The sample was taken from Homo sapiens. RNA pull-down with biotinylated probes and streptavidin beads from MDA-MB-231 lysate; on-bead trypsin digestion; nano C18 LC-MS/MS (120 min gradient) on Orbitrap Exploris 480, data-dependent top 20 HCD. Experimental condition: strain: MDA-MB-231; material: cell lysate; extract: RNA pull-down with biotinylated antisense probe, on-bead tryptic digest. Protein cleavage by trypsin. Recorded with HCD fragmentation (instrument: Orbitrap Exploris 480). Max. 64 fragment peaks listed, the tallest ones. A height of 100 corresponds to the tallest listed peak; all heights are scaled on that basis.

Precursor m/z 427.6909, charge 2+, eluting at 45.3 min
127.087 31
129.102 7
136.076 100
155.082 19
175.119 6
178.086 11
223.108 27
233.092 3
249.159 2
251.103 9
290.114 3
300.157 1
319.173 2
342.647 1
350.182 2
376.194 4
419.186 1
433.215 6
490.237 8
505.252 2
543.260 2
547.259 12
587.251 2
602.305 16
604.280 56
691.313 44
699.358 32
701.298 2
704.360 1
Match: YSGGGGGGSR
P(correct): 99%
Modifications: none
Molecular formula: C33H51N13O14
Calculated monoisotopic mass: 853.3678 Da
Backbone bonds with an ion: 8 of 9
Protein's organism: Homo sapiens
Measured neutral mass: 853.367 Da
Peptide ends: one end was not made by the enzyme
Order taken from the database: G8-S9
Fragment matches:
y1 175.119
y3 319.173
y4 376.194
y5 433.215
y6 490.237
y7 547.259
y8 604.280
y9 691.313
b2 251.103
y8-NH3 587.251
b2-H2O 233.092
b3-H2O 290.114
a2 223.108
immonium Y 136.076